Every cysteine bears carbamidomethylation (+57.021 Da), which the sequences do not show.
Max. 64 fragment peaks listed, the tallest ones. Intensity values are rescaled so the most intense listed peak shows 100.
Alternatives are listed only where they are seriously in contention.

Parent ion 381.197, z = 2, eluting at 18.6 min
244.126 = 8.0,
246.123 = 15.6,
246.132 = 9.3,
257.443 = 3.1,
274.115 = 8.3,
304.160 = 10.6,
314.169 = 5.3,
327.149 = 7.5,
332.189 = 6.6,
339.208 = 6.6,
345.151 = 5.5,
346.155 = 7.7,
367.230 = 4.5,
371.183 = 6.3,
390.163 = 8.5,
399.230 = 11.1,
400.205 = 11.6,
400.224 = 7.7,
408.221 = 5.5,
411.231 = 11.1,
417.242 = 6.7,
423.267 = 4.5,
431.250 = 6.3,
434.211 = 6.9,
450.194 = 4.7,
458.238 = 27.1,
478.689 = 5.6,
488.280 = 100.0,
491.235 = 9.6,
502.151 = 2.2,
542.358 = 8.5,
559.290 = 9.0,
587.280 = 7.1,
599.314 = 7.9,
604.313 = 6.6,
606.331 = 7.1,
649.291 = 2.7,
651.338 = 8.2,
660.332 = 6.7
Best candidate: MAAALER, more likely than not, 70%
Ions assigned:
mz,ion
304.160,y2 +ER
417.242,y3 +L
488.280,y4 +A
458.238,b5
587.280,b6 +E
399.230,y3-18
327.149,b4-18
246.123,a3
559.290,a6
314.169,internal ALE

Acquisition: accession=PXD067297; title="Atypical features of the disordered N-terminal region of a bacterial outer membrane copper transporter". The sample was prepared from Caulobacter vibrioides NA1000. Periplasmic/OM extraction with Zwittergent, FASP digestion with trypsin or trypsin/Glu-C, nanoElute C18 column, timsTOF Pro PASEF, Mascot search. Sample details: strain: NA1000; medium: PYE. Peptides were produced with trypsin as the protease. Spectra from timsTOF Pro.